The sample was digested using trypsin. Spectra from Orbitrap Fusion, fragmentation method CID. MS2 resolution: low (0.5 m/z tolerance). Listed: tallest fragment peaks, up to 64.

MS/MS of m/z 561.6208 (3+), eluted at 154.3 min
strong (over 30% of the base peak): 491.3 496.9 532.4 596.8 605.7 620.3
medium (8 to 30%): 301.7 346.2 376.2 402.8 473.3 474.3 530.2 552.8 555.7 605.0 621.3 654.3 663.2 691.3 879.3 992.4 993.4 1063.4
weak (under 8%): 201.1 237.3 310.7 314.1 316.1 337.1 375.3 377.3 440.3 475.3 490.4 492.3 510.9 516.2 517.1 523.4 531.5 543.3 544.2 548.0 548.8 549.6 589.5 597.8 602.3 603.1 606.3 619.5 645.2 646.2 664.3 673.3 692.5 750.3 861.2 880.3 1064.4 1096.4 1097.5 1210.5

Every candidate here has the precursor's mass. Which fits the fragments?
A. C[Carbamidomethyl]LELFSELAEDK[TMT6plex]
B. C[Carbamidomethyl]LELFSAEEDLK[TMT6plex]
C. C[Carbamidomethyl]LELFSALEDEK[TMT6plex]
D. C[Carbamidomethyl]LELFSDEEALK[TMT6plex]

Candidate A. Matching b and y ions: 14 for A, 6 for B, 10 for C and 6 for D.

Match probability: 0.99
Interpreted peaks: y3^2 = 310.7, y4^2 = 346.2, y1 = 376.2, y1 13C = 377.3, y5^2 = 402.8, b7^2 = 440.3, y2-H2O = 473.3, y2-H2O 13C = 474.3, y2 = 491.3, y2 13C = 492.3, b8^2 = 496.9, y7^2 = 510.9, b4 = 516.2, b9^2 = 532.4, precursor-H2O^3 = 555.7, b10^2 = 596.8, y3-H2O = 602.3, y3-H2O 13C = 603.1, y3 = 620.3, y3 13C = 621.3, b11^2 = 654.3, b5 = 663.2, b5 13C = 664.3, y4-H2O = 673.3, y4 = 691.3, y4 13C = 692.5, b6 = 750.3, b7 = 879.3, b7 13C = 880.3, b8 = 992.4, b8 13C = 993.4, b9 = 1063.4, b9 13C = 1064.4